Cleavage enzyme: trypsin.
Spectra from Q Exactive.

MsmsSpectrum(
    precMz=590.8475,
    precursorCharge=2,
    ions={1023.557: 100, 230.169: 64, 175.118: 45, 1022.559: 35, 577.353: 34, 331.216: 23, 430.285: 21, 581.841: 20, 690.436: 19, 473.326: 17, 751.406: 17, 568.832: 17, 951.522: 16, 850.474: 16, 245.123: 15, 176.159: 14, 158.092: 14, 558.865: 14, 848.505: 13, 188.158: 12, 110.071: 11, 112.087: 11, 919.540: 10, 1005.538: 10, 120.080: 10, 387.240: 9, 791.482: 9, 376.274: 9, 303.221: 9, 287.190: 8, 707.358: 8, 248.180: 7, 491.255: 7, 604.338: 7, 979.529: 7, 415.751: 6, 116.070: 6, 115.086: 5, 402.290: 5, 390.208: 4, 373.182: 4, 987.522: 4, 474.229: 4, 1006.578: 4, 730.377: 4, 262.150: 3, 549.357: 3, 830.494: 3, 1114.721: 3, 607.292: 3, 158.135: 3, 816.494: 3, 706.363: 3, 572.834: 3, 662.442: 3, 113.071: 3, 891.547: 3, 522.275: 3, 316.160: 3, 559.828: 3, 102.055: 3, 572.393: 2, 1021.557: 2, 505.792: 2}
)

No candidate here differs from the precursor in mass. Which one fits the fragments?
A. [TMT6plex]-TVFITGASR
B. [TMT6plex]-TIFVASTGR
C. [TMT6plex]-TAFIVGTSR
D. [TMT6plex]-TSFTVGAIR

Option A.

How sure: very high
Fragment ions: imm R-NH3 (112.087), imm F (120.080), y1-NH3+ (158.092), y1+ (175.118), tag ion (230.169), y2-NH3+ (245.123), y2+ (262.150), a1+ (303.221), y3-NH3+ (316.160), b1+ (331.216), y4-NH3+ (373.182), y4+ (390.208), a2+ (402.290), b2+ (430.285), y5-NH3+ (474.229), y5+ (491.255), a3+ (549.357), b3+ (577.353), p-H2O++ (581.841), y6+ (604.338), a4+ (662.442), b4+ (690.436), y7+ (751.406), b5+ (791.482), b6-H2O+ (830.494), b6+ (848.505), y8+ (850.474), a7+ (891.547), b7+ (919.540), b8+ (1006.578)